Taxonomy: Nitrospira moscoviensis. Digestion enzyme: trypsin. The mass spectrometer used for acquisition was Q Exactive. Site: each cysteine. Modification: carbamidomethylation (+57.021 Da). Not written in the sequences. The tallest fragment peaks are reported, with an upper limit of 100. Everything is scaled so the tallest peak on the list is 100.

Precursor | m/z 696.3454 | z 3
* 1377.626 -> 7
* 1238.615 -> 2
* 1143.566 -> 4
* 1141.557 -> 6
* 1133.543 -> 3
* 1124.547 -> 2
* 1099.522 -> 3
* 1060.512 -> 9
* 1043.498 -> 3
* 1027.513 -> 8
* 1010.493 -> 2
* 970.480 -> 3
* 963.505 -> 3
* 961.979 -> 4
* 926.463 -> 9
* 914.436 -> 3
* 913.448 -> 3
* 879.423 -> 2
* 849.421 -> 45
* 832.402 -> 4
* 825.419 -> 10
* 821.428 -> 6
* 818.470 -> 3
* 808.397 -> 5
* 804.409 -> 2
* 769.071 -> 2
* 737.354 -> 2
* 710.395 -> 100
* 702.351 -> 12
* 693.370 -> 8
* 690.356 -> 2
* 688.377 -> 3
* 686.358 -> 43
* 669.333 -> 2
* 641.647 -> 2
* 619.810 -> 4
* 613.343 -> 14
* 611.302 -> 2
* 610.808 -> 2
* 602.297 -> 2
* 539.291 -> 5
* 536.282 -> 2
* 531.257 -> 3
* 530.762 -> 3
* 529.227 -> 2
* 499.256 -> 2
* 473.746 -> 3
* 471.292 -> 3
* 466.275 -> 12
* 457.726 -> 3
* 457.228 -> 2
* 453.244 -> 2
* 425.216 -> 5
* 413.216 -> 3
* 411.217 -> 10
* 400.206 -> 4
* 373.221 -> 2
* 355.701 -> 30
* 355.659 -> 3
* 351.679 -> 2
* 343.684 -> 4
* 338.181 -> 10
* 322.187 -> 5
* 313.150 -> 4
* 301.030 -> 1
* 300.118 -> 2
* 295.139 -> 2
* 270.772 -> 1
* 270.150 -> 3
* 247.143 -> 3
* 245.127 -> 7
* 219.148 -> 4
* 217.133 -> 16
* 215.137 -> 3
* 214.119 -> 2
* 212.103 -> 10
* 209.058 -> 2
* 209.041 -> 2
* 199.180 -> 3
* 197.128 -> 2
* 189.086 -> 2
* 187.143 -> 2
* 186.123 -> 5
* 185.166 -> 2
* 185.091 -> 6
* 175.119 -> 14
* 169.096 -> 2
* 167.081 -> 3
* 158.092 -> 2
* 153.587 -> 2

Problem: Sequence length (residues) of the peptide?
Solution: 17 residues long.

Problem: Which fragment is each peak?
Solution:
- 175.12: y1 +R
- 338.18: y2 +Y
- 466.28: y3 +K
- 613.34: y4 +F
- 710.40: y5 +P
- 355.70: y5^2
- 825.42: y6 +D
- 413.22: y6^2
- 926.46: y7 +T
- 1027.51: y8 +T
- 1141.56: y9 +N
- 1238.62: y10 +P
- 619.81: y10^2
- 970.48: y16^2
- 245.13: b2 +FP
- 686.36: b6
- 343.68: b6^2
- 849.42: b7 +Y
- 425.22: b7^2
- 473.75: b8^2 +P
- 1060.51: b9 +N
- 530.76: b9^2
- 1377.63: b12 +TTD
- 158.09: y1-17
- 693.37: y5-17
- 808.40: y6-17
- 1010.49: y8-17
- 610.81: y10-18^2
- 611.30: y10-17^2
- 913.45: y15-17^2
- 961.98: y16-17^2
- 669.33: b6-17
- 832.40: b7-17
- 1043.50: b9-17
- 217.13: a2
- 821.43: a7
- 197.13: int. PV
- 212.10: int. PN
- 295.14: int. PNT-18
- 313.15: int. PNT
- 373.22: int. PFK
- 529.23: int. PNTTD
- 536.28: int. PFKY
- 539.29: int. PVRAD
- 702.35: int. PVRADY

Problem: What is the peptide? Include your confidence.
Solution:
1. FPVRADYPNTTDPFKYR (0.99)